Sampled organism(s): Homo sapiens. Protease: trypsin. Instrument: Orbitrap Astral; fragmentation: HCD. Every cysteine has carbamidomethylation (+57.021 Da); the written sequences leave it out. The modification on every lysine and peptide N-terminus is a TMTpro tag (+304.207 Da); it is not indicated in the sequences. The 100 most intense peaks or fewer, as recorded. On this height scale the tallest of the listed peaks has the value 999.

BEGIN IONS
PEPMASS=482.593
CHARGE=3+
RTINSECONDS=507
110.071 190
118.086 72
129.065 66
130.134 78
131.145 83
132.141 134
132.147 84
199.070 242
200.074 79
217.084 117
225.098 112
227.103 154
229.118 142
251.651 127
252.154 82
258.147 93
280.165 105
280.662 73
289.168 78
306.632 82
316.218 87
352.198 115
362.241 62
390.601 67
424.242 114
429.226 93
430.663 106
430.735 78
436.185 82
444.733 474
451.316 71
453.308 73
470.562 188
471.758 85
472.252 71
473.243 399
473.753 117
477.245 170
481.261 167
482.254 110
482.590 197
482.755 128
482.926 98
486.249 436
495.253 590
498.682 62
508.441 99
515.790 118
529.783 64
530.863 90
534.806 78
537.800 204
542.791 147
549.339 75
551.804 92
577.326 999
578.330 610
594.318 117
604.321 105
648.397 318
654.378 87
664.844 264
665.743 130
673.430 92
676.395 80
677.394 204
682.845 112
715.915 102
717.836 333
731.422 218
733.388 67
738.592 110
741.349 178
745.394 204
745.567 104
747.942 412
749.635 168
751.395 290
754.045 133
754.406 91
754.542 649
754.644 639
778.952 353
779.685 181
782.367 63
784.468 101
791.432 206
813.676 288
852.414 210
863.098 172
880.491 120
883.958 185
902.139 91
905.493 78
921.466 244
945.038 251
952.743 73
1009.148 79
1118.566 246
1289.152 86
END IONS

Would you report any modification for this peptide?
No, nothing to report.

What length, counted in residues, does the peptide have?
It has 10 residues.

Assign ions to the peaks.
y1 +V 118.086, b4 751.395, b5^2 +H 444.733, b6^2 +T 495.253, b7^2 +I 551.804, b9^2 +PE 664.844, y2-18 229.118, b4-18 733.388, b6-18^2 486.249, b7-18^2 542.791, precursor^3 482.590, imm H 110.071, reporter ion 130.134, reporter ion 131.145, reporter ion 132.141, reporter ion 132.147, precursor^3+i 482.926

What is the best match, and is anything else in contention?
SLMDHTIPEV
Reliability: 0.95
Competing matches: none

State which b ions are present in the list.
b4, b5, b6, b7 and b9.